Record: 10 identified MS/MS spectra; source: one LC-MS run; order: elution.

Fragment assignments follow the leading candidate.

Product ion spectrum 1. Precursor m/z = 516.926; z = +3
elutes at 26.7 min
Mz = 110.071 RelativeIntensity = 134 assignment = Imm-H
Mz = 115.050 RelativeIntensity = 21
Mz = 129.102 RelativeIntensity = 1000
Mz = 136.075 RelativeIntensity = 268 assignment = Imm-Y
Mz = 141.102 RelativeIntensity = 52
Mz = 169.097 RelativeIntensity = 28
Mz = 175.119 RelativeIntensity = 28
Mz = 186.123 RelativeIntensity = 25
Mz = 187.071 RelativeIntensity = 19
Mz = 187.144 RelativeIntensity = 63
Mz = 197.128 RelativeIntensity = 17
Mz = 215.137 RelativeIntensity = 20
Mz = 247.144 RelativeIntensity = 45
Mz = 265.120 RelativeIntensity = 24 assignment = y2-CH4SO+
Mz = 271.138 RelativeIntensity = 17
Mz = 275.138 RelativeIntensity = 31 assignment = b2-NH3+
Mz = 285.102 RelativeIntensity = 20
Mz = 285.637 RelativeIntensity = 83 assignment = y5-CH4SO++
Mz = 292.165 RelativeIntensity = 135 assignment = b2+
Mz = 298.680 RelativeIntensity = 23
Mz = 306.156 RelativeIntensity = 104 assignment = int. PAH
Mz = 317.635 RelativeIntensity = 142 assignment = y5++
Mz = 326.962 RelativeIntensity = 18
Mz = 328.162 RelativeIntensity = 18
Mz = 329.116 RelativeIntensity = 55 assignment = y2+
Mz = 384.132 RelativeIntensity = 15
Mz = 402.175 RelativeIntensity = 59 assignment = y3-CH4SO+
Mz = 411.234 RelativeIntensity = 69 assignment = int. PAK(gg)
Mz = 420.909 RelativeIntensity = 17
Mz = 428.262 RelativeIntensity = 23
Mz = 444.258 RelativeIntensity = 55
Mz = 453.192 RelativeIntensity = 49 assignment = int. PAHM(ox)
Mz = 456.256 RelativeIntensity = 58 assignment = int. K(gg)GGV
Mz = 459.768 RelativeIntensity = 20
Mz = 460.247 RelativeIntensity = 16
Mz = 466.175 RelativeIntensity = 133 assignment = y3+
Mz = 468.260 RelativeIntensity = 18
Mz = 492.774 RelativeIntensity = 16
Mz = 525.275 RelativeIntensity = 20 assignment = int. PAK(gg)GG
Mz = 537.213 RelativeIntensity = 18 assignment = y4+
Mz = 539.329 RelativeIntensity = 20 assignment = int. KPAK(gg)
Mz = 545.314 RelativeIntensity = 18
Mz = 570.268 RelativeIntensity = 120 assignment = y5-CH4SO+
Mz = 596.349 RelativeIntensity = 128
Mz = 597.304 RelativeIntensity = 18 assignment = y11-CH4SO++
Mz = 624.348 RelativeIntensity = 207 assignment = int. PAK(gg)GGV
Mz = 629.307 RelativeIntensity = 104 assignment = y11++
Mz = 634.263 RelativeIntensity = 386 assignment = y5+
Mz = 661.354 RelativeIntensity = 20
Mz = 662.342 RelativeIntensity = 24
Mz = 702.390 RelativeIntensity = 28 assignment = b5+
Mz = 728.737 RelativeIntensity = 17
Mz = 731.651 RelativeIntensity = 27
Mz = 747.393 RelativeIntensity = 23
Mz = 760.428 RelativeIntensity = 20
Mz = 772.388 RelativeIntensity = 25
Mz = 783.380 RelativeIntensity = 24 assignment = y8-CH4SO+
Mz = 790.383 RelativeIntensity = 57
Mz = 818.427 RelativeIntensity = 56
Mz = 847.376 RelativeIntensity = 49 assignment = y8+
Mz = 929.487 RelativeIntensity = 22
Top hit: YKPAK(gg)GGVPAHM(ox)Y
Certainty: 99%
Elemental formula: C70H105N19O19S | Intensity explained: 53%

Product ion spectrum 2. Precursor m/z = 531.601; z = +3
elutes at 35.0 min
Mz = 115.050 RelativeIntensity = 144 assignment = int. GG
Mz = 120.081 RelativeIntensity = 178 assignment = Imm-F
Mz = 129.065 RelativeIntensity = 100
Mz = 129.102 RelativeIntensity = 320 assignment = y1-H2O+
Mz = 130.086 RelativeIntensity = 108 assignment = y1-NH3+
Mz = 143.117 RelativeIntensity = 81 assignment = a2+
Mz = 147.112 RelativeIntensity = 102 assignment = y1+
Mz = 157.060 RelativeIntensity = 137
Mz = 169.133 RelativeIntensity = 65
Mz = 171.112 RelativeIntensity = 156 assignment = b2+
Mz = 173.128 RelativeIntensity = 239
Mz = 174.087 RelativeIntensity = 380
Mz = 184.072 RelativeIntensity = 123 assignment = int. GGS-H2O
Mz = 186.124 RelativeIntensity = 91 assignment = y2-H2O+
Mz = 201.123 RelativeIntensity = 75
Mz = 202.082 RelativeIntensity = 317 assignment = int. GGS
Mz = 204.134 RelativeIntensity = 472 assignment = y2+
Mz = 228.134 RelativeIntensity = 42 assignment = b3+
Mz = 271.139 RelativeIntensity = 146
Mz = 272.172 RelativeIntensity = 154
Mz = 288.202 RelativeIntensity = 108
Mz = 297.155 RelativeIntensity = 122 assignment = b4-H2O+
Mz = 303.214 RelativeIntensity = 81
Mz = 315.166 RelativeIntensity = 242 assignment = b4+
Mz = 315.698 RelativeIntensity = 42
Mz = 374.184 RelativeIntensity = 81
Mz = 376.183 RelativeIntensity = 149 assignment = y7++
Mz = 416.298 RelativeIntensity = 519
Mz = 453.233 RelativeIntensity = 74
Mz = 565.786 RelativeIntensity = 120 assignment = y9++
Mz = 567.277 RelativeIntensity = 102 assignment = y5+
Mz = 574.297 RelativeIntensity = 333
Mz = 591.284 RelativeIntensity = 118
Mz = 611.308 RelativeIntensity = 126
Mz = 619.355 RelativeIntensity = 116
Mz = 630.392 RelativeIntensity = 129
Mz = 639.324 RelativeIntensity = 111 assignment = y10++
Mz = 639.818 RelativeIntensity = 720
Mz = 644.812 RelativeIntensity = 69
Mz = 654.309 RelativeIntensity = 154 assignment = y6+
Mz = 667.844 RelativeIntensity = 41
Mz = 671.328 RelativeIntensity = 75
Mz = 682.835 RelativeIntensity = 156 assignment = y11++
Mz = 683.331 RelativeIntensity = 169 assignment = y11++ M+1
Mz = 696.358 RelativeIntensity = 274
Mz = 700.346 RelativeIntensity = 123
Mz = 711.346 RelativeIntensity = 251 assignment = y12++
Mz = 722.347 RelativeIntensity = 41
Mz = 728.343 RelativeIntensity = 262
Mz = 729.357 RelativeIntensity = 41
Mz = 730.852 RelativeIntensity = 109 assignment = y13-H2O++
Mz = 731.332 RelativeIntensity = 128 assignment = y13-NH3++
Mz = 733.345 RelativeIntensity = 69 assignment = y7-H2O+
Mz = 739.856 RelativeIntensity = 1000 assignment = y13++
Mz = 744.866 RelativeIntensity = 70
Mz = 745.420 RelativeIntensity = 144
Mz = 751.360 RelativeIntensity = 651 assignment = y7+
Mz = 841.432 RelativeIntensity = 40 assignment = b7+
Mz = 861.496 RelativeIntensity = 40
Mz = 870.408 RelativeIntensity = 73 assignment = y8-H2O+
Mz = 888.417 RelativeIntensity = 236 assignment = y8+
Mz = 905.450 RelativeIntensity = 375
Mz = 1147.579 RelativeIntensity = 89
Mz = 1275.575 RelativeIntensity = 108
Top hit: IGGSFK(gg)HPSSFEGK isolated at M+1
Certainty: 99%
Elemental formula: C71H106N20O22 | Intensity explained: 52%

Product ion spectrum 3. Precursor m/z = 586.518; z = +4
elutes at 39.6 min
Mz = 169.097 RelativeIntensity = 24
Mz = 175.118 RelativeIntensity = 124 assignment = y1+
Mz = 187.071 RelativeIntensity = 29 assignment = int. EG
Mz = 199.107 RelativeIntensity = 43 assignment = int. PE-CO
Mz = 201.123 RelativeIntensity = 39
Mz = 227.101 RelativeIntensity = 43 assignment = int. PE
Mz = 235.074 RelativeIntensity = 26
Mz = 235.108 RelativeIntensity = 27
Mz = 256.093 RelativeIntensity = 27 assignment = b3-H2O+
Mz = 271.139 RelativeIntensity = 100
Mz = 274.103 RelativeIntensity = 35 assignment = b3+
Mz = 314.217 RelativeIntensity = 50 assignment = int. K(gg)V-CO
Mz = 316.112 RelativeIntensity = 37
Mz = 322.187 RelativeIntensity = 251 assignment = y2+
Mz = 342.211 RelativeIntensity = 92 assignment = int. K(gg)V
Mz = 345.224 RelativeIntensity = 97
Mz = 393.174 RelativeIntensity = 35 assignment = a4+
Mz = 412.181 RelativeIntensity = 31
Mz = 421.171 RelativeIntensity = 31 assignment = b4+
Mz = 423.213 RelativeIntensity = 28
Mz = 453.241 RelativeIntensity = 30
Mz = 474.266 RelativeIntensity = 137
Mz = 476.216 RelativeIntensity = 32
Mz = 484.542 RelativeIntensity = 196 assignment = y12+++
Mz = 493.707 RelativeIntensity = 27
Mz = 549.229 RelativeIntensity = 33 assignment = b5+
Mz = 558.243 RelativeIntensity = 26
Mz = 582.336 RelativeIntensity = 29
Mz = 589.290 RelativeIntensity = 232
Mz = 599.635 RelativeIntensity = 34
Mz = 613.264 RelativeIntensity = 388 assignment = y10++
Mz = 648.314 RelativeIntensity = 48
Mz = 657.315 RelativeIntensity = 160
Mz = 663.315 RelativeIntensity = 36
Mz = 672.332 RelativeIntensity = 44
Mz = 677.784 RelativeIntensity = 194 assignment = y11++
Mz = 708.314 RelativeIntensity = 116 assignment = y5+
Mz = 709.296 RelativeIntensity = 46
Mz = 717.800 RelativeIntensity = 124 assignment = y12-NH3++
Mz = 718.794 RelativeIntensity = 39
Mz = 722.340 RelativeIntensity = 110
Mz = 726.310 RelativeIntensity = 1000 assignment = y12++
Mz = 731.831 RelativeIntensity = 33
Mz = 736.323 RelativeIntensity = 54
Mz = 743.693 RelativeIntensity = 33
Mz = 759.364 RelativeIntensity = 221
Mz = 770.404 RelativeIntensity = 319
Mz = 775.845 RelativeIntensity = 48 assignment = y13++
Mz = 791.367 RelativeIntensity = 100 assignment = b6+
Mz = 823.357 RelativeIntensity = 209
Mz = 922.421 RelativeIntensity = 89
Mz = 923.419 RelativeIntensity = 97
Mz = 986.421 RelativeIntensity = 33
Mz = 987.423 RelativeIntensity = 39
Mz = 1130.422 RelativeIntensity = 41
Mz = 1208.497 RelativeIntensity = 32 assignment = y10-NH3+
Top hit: ASDFQK(gg)VPEGGC(cam)SRPC(cam)EFR isolated at M+2
Certainty: 99%
Elemental formula: C97H149N31O33S2 | Intensity explained: 53%

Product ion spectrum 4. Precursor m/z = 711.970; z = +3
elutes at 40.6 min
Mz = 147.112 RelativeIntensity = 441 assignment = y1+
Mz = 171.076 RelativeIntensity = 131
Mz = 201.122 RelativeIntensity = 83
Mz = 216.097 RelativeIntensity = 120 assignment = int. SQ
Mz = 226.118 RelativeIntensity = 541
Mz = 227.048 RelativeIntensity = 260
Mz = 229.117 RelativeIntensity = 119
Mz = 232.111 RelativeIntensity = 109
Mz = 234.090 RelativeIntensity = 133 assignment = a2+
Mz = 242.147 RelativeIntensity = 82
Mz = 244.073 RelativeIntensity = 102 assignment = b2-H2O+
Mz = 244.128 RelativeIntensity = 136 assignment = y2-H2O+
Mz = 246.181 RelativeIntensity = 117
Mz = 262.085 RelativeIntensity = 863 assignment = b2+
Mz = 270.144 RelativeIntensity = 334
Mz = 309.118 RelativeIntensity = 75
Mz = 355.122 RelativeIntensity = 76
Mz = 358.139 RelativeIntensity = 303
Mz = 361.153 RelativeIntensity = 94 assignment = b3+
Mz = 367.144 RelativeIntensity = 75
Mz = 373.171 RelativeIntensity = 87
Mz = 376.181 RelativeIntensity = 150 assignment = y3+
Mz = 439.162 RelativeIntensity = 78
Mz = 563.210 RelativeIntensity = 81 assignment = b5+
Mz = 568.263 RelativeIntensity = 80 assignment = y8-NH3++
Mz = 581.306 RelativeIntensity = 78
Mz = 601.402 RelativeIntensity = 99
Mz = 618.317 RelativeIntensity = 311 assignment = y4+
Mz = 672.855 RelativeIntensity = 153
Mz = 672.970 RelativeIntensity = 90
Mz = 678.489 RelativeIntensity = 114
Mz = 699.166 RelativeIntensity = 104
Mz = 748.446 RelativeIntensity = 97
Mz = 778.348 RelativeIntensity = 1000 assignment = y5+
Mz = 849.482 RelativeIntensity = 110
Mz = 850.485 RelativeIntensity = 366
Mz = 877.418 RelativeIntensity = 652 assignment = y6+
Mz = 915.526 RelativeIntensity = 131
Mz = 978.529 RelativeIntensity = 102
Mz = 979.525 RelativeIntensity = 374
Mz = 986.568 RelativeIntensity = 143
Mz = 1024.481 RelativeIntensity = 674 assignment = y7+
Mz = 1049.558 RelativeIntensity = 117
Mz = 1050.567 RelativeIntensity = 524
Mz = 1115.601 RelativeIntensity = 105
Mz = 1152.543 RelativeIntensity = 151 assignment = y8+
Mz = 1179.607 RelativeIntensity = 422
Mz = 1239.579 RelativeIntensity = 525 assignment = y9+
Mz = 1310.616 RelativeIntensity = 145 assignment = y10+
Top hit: TC(cam)VSN(deam)C(cam)TASQFVC(cam)K(gg)NDK
Certainty: 90%
Elemental formula: C84H136N26O33S3 | Intensity explained: 50%

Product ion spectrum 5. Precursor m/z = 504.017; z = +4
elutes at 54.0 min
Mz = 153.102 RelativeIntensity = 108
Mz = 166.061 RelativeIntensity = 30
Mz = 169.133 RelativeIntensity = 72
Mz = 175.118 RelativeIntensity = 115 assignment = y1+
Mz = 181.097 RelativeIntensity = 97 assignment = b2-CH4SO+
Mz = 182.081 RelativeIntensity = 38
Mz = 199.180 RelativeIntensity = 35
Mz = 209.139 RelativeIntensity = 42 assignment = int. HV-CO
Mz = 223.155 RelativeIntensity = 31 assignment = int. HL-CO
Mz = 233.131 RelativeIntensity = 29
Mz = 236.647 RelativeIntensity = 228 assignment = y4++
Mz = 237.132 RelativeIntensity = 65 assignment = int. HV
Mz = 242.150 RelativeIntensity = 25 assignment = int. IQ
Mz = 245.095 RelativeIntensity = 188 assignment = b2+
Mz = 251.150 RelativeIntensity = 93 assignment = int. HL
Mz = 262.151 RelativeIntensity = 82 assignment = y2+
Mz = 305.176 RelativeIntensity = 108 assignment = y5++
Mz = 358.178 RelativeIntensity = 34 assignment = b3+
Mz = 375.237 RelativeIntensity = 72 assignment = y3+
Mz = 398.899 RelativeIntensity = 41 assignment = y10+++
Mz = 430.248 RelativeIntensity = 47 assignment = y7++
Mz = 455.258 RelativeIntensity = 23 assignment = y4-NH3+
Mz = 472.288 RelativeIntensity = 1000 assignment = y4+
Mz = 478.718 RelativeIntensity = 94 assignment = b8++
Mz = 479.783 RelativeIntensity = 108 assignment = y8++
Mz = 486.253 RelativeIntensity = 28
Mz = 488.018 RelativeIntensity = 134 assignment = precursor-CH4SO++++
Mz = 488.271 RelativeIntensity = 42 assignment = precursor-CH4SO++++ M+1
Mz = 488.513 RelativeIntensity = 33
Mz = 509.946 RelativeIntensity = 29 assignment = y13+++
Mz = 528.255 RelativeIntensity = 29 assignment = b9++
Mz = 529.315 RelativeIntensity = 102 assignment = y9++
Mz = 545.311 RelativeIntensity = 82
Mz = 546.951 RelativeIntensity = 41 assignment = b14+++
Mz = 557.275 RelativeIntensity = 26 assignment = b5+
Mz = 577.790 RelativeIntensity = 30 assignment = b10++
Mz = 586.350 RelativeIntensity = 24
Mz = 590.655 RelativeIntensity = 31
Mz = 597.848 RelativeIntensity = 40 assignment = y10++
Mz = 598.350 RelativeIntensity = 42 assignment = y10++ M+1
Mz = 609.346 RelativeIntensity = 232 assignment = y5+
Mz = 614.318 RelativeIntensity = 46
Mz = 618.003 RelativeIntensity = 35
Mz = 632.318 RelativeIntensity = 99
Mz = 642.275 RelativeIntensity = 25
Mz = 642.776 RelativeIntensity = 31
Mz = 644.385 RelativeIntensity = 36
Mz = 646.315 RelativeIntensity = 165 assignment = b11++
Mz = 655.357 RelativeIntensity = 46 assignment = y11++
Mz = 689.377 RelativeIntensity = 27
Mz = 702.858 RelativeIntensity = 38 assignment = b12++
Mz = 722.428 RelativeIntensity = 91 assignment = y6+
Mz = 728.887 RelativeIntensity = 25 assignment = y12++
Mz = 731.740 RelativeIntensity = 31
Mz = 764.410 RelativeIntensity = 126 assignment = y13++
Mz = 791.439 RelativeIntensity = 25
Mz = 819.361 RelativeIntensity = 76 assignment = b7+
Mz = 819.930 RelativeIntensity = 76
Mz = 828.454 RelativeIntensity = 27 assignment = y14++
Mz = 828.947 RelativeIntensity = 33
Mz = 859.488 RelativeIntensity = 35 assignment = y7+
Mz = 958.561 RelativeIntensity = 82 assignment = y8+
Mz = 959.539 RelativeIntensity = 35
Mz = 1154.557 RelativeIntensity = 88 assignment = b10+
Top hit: PM(ox)IQAFDHVVHLHPLSR
Certainty: 95%
Elemental formula: C91H141N27O23S | Intensity explained: 80%

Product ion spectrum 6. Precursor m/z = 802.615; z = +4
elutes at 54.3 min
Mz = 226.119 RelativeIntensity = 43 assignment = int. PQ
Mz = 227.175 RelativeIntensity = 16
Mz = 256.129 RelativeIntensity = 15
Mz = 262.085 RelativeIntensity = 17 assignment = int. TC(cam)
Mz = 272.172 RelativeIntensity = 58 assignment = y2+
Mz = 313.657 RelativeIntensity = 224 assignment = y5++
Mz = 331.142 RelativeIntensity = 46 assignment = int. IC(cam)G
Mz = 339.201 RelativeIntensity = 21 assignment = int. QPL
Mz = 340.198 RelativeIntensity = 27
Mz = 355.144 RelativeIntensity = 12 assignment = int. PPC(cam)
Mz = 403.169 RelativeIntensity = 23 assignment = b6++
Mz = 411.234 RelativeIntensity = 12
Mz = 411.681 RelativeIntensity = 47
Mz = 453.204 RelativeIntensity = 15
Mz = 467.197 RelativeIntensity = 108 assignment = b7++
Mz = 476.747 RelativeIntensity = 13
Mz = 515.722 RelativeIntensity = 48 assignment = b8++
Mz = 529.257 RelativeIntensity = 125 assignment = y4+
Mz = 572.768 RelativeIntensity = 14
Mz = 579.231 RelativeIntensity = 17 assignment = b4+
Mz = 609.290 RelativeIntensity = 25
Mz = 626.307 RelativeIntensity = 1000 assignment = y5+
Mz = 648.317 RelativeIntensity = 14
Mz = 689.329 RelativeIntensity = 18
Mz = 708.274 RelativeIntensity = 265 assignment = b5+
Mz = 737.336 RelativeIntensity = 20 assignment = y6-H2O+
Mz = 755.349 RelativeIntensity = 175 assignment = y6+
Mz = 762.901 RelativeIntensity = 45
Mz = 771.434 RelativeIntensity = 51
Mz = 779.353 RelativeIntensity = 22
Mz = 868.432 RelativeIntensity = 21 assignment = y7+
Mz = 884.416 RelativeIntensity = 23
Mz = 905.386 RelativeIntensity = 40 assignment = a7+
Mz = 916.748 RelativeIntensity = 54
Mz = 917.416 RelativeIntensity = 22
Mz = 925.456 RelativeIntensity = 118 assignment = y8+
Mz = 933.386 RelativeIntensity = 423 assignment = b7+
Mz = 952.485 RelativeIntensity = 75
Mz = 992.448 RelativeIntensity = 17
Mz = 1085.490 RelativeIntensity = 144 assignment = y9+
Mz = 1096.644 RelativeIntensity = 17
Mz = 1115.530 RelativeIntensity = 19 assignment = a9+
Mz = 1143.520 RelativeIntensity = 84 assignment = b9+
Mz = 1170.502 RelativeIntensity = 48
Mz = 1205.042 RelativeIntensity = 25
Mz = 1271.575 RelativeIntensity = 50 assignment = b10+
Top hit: C(cam)DRFEPQPLQM(ox)K(gg)TC(cam)SIC(cam)GLEPPC(cam)PR isolated at M+1
Certainty: 99%
Elemental formula: C132H212N40O43S5 | Intensity explained: 83%

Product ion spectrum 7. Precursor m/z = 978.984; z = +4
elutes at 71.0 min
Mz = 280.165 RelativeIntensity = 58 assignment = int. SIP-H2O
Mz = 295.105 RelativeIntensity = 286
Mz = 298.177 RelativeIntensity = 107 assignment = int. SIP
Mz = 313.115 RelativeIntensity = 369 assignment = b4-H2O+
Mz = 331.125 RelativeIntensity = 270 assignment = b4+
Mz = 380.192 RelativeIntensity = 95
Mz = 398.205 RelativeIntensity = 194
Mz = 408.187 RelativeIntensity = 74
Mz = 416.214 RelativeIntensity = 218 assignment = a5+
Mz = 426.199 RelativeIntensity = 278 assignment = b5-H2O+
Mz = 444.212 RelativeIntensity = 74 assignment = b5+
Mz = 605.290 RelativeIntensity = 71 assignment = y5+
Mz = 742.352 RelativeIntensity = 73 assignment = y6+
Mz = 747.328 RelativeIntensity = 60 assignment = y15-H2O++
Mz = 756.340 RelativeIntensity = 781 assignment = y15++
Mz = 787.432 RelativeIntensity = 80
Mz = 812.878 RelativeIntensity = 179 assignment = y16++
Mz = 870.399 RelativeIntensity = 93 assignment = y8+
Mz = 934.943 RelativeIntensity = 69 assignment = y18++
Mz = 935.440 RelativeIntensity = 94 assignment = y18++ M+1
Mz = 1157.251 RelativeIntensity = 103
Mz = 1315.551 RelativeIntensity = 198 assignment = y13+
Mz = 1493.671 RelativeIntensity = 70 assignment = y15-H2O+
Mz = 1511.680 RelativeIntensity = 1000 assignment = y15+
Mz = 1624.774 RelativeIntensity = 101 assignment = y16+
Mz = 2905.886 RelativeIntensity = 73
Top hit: EGGSIPVTLTFQEATGK(gg)NVMLLPVGSADDGAHSQNEK isolated at M+1
Certainty: 90%
Elemental formula: C166H267N47O60S | Intensity explained: 82%

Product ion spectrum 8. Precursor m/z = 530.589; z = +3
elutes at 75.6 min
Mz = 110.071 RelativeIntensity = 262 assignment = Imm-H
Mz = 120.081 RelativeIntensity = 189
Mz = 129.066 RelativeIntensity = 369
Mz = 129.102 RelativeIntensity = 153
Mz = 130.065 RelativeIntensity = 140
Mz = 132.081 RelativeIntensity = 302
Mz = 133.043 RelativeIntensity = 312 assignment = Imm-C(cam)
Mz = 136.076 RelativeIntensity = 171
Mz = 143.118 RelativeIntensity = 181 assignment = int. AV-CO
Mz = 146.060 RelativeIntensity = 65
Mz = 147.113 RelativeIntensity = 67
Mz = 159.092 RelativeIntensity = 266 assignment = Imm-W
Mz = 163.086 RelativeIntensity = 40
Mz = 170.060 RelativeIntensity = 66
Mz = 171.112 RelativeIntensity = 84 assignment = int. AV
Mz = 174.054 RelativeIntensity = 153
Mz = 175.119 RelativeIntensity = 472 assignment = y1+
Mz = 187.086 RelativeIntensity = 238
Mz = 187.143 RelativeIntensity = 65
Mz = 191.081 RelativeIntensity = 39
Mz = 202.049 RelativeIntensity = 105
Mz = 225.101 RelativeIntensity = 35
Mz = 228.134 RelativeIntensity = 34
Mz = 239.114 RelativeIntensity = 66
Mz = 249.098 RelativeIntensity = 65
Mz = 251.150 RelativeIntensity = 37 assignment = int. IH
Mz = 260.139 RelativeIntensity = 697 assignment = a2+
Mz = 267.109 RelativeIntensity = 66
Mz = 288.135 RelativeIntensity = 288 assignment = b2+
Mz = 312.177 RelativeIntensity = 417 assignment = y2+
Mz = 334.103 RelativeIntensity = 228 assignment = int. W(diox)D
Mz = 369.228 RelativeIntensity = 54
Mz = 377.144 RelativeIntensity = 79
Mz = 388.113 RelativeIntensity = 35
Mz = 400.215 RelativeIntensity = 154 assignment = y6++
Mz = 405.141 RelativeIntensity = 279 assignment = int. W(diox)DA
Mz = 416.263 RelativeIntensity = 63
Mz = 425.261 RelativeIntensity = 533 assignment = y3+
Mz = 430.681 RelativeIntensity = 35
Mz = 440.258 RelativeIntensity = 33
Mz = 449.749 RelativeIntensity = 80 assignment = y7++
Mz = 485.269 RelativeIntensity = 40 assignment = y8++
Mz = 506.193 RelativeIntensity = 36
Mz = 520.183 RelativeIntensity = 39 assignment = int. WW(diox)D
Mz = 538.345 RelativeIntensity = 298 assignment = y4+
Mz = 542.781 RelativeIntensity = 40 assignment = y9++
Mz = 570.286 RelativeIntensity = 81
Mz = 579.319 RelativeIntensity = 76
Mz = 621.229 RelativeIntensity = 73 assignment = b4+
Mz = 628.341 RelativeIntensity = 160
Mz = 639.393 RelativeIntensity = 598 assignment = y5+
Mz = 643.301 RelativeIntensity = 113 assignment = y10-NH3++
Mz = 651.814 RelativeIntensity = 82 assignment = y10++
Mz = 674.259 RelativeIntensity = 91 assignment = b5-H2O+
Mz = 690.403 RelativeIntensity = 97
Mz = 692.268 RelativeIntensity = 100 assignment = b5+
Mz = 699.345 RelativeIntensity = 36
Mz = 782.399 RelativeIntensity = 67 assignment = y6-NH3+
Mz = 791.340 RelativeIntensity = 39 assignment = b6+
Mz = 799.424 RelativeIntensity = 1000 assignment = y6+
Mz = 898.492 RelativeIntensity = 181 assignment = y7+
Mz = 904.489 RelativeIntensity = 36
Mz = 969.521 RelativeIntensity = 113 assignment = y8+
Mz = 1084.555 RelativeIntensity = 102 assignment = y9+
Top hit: TWW(diox)DAVC(cam)TLIHR
Certainty: 90%
Elemental formula: C71H104N20O20S | Intensity explained: 69%

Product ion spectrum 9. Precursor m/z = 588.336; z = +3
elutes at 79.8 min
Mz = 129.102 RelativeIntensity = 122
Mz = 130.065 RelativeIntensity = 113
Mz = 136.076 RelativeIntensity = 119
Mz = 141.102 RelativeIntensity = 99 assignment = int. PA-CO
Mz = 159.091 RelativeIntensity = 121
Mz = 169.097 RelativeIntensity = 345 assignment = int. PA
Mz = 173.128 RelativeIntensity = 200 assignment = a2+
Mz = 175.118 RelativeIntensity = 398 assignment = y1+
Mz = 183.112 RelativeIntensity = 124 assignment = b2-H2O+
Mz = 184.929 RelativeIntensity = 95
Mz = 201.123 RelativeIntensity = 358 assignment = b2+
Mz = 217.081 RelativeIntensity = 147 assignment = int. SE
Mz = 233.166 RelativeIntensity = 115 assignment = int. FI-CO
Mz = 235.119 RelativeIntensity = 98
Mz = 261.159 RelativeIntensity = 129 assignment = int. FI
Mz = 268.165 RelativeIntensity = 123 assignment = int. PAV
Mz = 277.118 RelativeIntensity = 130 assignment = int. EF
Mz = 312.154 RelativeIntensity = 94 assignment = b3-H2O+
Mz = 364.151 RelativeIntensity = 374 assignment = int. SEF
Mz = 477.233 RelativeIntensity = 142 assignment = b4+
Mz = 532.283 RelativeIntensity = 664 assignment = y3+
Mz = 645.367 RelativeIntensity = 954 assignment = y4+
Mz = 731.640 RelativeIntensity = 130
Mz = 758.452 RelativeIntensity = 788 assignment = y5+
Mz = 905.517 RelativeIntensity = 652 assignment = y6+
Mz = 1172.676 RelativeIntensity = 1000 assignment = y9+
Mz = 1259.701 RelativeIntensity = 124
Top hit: LSEFIPAVFLLK(gg)DR isolated at M+1
Certainty: 99%
Elemental formula: C83H132N20O22 | Intensity explained: 88%

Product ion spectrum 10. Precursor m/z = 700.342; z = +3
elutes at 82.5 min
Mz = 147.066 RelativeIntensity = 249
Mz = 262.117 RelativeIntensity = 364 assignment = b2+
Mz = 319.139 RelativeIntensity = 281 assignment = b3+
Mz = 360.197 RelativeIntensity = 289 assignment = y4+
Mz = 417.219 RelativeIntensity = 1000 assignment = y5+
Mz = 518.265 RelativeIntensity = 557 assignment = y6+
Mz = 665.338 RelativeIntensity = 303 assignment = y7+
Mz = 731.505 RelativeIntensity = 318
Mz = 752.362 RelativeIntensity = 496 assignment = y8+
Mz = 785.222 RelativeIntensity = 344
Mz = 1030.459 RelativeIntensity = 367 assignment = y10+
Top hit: FNGLLC(cam)HILDYSFTGGAGR isolated at M+1
Certainty: 90%
Elemental formula: C94H140N26O27S | Intensity explained: 80%

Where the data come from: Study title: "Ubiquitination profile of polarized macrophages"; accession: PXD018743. The sample was obtained from Mus musculus. The study profiles protein ubiquitination in mouse macrophages polarized by different stimuli. Macrophages treated with PBS (control), LPS (pro-inflammatory) or IL-4 (alternative stimulation) were subjected to ubiquitin-remnant (K-ε-GG) peptide enrichment and label-free LC-MS/MS, one run per condition. Digestion protease: trypsin. Precursors were fragmented using HCD; instrument: Q Exactive.